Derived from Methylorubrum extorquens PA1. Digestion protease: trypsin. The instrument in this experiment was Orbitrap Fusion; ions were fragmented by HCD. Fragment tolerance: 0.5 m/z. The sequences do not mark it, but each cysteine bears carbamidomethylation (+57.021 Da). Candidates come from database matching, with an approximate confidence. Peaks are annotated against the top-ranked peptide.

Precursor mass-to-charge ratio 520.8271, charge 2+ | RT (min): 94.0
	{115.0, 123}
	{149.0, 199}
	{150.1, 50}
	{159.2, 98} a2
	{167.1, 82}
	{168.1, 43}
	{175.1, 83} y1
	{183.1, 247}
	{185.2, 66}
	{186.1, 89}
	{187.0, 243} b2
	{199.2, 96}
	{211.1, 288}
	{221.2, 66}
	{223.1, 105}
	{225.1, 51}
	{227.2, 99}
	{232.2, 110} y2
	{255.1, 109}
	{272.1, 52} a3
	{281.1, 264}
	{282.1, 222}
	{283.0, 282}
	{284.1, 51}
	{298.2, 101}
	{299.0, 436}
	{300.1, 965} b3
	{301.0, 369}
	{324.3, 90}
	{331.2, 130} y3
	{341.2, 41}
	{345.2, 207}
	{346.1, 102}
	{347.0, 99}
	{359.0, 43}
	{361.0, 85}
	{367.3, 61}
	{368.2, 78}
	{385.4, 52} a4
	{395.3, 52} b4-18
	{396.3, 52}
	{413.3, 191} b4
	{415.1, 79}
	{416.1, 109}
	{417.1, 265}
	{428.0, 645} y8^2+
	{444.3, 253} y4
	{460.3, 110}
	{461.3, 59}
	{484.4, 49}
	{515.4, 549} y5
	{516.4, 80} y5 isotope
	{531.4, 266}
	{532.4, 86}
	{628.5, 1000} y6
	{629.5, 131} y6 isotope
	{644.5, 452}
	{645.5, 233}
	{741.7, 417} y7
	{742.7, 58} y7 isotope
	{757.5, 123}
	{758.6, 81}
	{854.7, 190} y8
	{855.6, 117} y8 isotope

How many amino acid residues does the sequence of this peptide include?
Number of residues: 10.

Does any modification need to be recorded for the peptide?
No modifications to list.

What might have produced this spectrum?
DALILALVGR
Match confidence: 99%
Alternatives: none

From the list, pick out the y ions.
y1, y2, y3, y4, y5, y6, y7 and y8.

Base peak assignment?
m/z 628.5 is due to y6, that is, the last 6 residues (LALVGR), charge 1+.